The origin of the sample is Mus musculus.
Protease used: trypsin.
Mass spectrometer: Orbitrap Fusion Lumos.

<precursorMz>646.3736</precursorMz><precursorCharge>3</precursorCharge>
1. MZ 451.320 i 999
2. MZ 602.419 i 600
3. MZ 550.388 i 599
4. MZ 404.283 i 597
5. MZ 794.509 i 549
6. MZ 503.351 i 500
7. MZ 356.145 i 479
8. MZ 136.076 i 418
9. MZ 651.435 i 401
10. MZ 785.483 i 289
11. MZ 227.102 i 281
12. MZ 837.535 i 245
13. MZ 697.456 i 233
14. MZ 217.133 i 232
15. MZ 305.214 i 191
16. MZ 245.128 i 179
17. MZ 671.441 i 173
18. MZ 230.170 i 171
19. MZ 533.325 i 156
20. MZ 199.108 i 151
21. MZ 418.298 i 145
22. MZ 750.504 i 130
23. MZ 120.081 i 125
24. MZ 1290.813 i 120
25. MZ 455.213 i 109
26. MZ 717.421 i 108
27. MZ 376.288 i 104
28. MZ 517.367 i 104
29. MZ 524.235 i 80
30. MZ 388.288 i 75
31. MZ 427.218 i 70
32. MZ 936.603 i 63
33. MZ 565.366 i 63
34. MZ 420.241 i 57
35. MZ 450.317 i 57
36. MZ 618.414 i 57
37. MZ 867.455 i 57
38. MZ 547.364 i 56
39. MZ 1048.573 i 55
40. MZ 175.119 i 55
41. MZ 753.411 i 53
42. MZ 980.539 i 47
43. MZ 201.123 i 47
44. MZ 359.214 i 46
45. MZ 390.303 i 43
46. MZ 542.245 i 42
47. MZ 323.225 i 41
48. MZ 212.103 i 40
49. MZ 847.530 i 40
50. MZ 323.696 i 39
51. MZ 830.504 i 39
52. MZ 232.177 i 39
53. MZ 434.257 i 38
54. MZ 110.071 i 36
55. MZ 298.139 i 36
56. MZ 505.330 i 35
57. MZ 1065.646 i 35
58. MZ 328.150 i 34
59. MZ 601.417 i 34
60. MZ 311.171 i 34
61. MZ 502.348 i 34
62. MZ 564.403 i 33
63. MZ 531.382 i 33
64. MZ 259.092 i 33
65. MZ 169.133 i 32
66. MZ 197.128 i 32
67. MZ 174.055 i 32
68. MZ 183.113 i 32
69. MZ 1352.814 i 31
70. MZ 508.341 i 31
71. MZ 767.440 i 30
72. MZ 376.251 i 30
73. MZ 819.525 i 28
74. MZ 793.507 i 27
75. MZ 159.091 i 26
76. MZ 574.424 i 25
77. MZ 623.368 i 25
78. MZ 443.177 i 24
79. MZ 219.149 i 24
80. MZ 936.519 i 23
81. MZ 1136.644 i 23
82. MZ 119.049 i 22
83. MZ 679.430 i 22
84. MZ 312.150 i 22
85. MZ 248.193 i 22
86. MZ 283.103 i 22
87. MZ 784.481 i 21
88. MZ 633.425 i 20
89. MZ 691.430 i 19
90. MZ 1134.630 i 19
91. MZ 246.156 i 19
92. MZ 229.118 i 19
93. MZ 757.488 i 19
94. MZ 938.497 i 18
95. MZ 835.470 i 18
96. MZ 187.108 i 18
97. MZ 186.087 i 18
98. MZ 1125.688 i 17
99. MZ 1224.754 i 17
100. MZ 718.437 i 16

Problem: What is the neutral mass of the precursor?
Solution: 1936.099 Da, calculated as (m/z − 1.00728) × 3.

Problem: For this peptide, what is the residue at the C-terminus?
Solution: Lysine (K).

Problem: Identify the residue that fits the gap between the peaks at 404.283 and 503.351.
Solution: The separation is 99.068, consistent with valine (V) at residue mass 99.068.

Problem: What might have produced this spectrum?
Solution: (+304.21)-VVVC(+47.98)NLYPFVK(+304.21) (0.90)

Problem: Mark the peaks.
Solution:
imm F	120.081
imm Y	136.076
int PF-CO	217.133
int PF	245.128
tag ion	305.214
a1	376.288
b1	404.283
y1	451.320
b2	503.351
y2	550.388
a3	574.424
b3	602.419
y3	697.456
b4	753.411
y4	794.509
b5	867.455
b6	980.539

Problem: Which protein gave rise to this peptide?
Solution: Bifunctional purine biosynthesis protein ATIC (Atic, Q9CWJ9), residues 98 to 108.